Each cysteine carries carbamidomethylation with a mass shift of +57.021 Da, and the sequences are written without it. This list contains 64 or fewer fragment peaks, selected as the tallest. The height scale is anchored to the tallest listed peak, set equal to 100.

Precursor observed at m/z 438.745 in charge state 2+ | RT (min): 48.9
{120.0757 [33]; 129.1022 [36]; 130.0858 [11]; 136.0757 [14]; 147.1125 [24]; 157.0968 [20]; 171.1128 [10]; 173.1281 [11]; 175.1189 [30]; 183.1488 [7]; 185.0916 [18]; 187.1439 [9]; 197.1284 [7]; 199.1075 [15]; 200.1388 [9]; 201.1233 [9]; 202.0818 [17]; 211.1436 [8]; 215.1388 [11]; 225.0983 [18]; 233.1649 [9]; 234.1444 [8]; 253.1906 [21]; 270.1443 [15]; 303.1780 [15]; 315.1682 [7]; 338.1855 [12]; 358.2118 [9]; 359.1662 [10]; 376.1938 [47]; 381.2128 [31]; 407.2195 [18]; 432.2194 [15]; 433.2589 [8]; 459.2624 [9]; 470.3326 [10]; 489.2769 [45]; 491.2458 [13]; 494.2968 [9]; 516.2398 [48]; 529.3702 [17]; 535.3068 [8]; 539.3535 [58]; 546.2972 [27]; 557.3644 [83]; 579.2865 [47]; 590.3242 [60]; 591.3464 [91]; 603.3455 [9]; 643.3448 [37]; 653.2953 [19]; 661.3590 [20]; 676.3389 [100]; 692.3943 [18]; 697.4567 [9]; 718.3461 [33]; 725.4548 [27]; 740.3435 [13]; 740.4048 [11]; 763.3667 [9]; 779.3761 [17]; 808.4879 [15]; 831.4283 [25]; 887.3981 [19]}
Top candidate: SPTPIFSK 0.99
Modifications: none; Explained intensity: 22%; Cleavages seen: 6 of 7; Measured neutral mass: 875.475 Da; Order not fixed by the main ion series: S1-P2
Labelled peaks:
{120.0757 [33] [n/a]; 129.1022 [36] [y1-H2O+]; 130.0858 [11] [y1-NH3+]; 136.0757 [14] [n/a]; 147.1125 [24] [y1+]; 157.0968 [20] [a2+]; 171.1128 [10] [n/a]; 173.1281 [11] [n/a]; 175.1189 [30] [n/a]; 183.1488 [7] [n/a]; 185.0916 [18] [b2+]; 187.1439 [9] [n/a]; 197.1284 [7] [n/a]; 199.1075 [15] [n/a]; 200.1388 [9] [n/a]; 201.1233 [9] [n/a]; 202.0818 [17] [n/a]; 211.1436 [8] [n/a]; 215.1388 [11] [n/a]; 225.0983 [18] [n/a]; 233.1649 [9] [n/a]; 234.1444 [8] [y2+]; 253.1906 [21] [n/a]; 270.1443 [15] [n/a]; 303.1780 [15] [n/a]; 315.1682 [7] [n/a]; 338.1855 [12] [y6-NH3++]; 358.2118 [9] [n/a]; 359.1662 [10] [n/a]; 376.1938 [47] [n/a]; 381.2128 [31] [y3+]; 407.2195 [18] [n/a]; 432.2194 [15] [n/a]; 433.2589 [8] [n/a]; 459.2624 [9] [n/a]; 470.3326 [10] [n/a]; 489.2769 [45] [n/a]; 491.2458 [13] [n/a]; 494.2968 [9] [y4+]; 516.2398 [48] [n/a]; 529.3702 [17] [n/a]; 535.3068 [8] [n/a]; 539.3535 [58] [n/a]; 546.2972 [27] [n/a]; 557.3644 [83] [n/a]; 579.2865 [47] [n/a]; 590.3242 [60] [n/a]; 591.3464 [91] [y5+]; 603.3455 [9] [n/a]; 643.3448 [37] [b6+]; 653.2953 [19] [n/a]; 661.3590 [20] [n/a]; 676.3389 [100] [n/a]; 692.3943 [18] [y6+]; 697.4567 [9] [n/a]; 718.3461 [33] [n/a]; 725.4548 [27] [n/a]; 740.3435 [13] [n/a]; 740.4048 [11] [n/a]; 763.3667 [9] [n/a]; 779.3761 [17] [n/a]; 808.4879 [15] [n/a]; 831.4283 [25] [n/a]; 887.3981 [19] [n/a]}

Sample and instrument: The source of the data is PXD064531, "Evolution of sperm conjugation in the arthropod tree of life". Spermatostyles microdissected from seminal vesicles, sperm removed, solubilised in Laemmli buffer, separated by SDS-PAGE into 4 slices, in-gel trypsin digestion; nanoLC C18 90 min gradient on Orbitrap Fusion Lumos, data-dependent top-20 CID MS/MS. Recorded for this sample: organism: Cuerna striata; material: spermatostyles (pooled from several males); extract: SDS-PAGE gel slice, in-gel tryptic digest; fraction: gel slice 3. The digesting enzyme was trypsin. Measurements were performed with Orbitrap Fusion Lumos as the instrument.